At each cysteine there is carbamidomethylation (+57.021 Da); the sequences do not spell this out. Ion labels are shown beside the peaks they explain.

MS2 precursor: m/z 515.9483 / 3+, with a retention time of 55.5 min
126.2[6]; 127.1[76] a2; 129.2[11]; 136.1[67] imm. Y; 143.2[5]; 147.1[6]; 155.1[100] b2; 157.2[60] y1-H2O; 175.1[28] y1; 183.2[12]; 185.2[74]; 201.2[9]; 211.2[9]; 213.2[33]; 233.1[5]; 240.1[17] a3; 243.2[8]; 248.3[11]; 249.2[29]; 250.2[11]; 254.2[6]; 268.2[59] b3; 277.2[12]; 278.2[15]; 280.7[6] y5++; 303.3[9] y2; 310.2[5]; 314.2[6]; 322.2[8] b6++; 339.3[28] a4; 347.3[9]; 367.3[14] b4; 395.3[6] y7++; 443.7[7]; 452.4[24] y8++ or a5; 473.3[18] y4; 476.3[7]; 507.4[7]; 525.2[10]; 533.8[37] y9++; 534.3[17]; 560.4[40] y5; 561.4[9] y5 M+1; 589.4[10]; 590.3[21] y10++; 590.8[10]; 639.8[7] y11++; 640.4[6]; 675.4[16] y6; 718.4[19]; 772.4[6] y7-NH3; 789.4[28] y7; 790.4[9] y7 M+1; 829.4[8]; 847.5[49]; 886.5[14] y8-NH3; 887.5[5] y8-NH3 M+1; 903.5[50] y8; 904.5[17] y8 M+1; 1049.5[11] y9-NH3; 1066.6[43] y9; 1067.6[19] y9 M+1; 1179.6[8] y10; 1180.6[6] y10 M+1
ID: GPLVIYNNDSGIKR, probability 0.99
Mods: none
Elemental formula: C68H112N20O21
Calculated mass: 1544.8311 Da
Mass error: -5.2 ppm
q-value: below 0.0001
Protein match: Large ribosomal subunit protein uL4 C-terminal domain-containing protein (AB1Y20_014226, A0AB34IED7)
Residues: 203-216

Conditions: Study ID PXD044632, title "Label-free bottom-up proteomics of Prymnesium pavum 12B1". Derived from Prymnesium parvum. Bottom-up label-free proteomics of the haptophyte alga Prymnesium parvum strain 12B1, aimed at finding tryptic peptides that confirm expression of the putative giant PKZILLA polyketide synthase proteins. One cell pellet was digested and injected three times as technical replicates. Protease used: trypsin. Fragment spectra were generated by HCD and measured on Orbitrap Fusion. MS2 resolution: low (0.5 m/z tolerance).